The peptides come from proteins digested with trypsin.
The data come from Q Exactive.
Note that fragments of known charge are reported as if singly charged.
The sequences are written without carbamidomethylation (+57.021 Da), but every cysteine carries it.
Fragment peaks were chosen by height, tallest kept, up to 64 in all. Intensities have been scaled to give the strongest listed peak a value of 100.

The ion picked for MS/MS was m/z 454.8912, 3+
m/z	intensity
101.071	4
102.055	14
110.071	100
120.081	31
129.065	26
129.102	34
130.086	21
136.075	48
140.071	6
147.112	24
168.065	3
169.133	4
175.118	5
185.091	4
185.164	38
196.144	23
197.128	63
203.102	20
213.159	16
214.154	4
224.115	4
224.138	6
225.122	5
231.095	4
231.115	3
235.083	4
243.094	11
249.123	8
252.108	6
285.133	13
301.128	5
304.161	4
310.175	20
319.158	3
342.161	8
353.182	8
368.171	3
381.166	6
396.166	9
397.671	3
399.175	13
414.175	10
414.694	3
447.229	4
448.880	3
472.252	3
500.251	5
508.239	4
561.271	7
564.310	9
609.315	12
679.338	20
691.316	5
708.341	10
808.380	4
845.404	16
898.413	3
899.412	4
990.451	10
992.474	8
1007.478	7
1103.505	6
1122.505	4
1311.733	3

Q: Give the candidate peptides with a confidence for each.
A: QIEFHFNHYK (0.99)

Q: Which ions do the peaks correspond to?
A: a1+ 101.071; E immonium 102.055; H immonium 110.071; F immonium 120.081; y1-H2O+ 129.102; y1-NH3+ 130.086; Y immonium 136.075; y1+ 147.112; a2+ 214.154; b2-H2O+ 224.138; b2-NH3+ 225.122; internal NH 252.108; internal FH 285.133; internal HY 301.128; y2+ 310.175; b5-H2O++ 319.158; b3-H2O+ 353.182; internal EFH-H2O 396.166; internal HFN 399.175; internal EFH 414.175; y6-NH3++ 414.694; y3+ 447.229; precursor-H2O+++ 448.880; b4-H2O+ 500.251; y4+ 561.271; y5-NH3+ 691.316; y5+ 708.341; y6+ 845.404; b7-H2O+ 898.413; b7-NH3+ 899.412; y7+ 992.474; y8-H2O+ 1103.505

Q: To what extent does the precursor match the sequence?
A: Error +0.1 ppm vs. calculated m/z 454.8912.